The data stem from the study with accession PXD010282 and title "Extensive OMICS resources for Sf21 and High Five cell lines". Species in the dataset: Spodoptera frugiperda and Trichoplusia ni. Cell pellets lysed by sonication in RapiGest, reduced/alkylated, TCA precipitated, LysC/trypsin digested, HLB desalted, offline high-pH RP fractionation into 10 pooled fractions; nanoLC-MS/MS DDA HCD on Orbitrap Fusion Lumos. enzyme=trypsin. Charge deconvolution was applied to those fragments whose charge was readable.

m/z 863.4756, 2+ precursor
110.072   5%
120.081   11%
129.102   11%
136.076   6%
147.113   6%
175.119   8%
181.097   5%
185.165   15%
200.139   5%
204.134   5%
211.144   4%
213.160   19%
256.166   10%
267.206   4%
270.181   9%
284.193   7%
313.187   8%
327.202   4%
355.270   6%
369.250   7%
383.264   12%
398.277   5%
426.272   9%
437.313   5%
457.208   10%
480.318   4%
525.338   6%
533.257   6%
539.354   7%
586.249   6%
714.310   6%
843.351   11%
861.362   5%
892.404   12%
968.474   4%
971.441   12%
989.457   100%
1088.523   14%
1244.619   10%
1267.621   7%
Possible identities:
- VLLGVGVVPPFDEQEK: 0.99
Chemical formula: C80H128N18O24; Calculated monoisotopic mass: 1724.9349 Da; Precursor mass error: +1.0 ppm; Share of listed intensity explained: 73%; Residues whose order the peaks leave open: V1-L2, L3-G4, P10-D12, E13-E15
Annotation:
y1 147.113
y4 533.257
y7 892.404
y8 989.457
y9 1088.523
y11 1244.619
b2 213.160
b4 383.264
b6 539.354
y1-H2O 129.102
y8-H2O 971.441
a2 185.165
a4 355.270
int VGV 256.166
int LGV 270.181
int GVGV 313.187
int LGVG 327.202
int PPFD 457.208
int PPFDE 586.249
int PPFDEQ 714.310
Imm-F 120.081